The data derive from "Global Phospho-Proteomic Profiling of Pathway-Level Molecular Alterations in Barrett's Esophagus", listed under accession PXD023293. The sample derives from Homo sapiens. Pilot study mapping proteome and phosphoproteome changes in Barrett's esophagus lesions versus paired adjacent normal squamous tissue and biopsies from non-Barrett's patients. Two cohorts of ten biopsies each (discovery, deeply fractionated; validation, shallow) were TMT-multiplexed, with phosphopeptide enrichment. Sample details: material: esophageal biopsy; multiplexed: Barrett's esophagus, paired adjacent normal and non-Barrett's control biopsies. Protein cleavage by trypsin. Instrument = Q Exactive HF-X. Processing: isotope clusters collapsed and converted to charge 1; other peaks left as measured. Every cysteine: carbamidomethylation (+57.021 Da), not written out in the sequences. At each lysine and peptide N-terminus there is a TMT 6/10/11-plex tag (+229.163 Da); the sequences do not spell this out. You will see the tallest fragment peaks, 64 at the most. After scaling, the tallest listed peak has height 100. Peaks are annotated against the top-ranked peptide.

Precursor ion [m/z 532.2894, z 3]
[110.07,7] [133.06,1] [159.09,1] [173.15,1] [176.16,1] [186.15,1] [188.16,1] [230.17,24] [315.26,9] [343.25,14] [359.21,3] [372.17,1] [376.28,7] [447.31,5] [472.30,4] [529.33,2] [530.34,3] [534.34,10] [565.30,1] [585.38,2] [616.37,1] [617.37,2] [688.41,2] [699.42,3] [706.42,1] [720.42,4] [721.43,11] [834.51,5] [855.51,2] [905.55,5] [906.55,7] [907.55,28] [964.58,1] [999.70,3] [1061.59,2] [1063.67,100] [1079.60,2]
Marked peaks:
y1 133.06
b1 359.21
b2 472.30
b3 585.38
b4 699.42
b6 855.51
b8 1079.60
b8-H2O 1061.59
imm H 110.07
cleaved tag 230.17
Possible identities:
1. EIINVGHSFHVN	probable
Mods: only the fixed ones | Formula: C69[13C]4H112N19[15N]O20 | Share of listed intensity explained: 18% | Cleavages seen: 7 of 11 | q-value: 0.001 | Source protein: Carbonic anhydrase 1 (CA1, P00915) | Organism: Homo sapiens | Measured neutral mass: 1593.846 Da | Peptide ends: one end was not made by the enzyme | Order not shown by the fragments: V5-G6, H7-S8, F9-V11